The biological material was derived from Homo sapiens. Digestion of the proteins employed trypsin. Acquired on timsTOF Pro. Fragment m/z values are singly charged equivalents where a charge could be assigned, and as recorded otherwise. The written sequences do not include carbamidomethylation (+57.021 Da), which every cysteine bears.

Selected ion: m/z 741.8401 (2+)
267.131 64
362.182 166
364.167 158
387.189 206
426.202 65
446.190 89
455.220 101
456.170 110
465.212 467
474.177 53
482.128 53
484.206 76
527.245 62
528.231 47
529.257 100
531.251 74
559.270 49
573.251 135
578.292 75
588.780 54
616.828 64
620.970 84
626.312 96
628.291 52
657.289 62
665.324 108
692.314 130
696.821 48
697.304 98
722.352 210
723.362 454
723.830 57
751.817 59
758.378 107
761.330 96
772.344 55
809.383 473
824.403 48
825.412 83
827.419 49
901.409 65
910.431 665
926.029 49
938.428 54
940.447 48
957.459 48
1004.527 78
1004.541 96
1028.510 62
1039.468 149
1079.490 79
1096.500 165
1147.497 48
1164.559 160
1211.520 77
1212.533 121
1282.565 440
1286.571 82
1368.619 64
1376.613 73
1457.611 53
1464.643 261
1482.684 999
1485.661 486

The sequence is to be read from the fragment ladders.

A precursor at m/z 741.8401 with charge 2+ means a neutral mass of 1481.666 Da.

y series, reading in from the C-terminus, initial value water plus a proton (19.018):
y(n) 364.167: +345.149 = residues not identified by this step
y(n) 465.212: +101.045 = T
y(n) 578.292: +113.080 = L/I
y(n) 665.324: +87.032 = S
y(n) 722.352: +57.028 = G
y(n) 809.383: +87.031 = S
y(n) 910.431: +101.048 = T
y(n) 1039.468: +129.037 = E
y(n) 1096.500: +57.032 = G
y(n) 1211.520: +115.020 = D
y(n) 1282.565: +71.045 = A
Beyond the last y ion, up to the whole peptide (MH+): 200.11 = a gap (could be L/I + S, or T + V, in either order)

b series, N-terminal end first, starting from the mass of a proton (1.007):
b(n) 387.189: +386.182 = residues not identified by this step
b(n) 573.251: +186.062 = a gap (could be W, or A + D, or E + G, in either order)
b(n) 761.330: +188.079 = a gap (could be G + M, or S + T, in either order)

These singly charged ions give only part of the sequence: <gap 200.11>ADGETSGSLT<gap 345.149>. I and L are not distinguished.

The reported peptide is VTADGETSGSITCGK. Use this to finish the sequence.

The gap of 200.11 is VT, calculated 200.116.
The gap of 345.149 is C[+57.0215]GK, calculated 345.147.
Calculated mass 1481.667 Da; observed 1481.666 Da.

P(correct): 99%
Assigned peaks: parent at 1482.684 | y9 at 910.431 | y8 at 809.383 | y4 at 465.212 | y13 at 1282.565 | y7 at 722.352 | b4 at 387.189 | y11 at 1096.500 | y3 at 364.167 | y10 at 1039.468 | b6 at 573.251 | y14²⁺ at 692.314 | y6 at 665.324 | b8 at 761.330 | y12 at 1211.520 | y5 at 578.292 | b5-H2O at 426.202